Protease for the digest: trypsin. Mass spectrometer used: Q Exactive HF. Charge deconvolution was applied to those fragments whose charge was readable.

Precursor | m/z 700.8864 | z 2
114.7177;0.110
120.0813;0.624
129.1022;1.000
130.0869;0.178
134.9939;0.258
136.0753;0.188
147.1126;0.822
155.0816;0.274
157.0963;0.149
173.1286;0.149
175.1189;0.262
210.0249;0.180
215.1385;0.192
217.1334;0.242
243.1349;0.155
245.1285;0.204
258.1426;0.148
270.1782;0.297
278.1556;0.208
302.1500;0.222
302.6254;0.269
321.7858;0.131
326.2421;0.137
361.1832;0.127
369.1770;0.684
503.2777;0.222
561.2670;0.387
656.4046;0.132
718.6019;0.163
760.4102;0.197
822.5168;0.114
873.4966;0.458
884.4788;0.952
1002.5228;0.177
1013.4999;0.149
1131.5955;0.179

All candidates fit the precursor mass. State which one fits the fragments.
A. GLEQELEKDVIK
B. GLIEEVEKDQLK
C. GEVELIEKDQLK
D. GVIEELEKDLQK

The answer is GVIEELEKDLQK, option D. b and y ions matched in the spectrum: 1 for A, 4 for B, 5 for C and 8 for D.

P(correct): 99%
Peak assignments: {"a2": 129.10, "y1": 147.11, "y7": 873.50, "b3": 270.18, "y4": 503.28, "y6": 760.41, "y9": 1131.60, "y1-NH3": 130.09, "y8": 1002.52, "b2": 157.10, "b9": 1013.50, "y2-NH3": 258.14}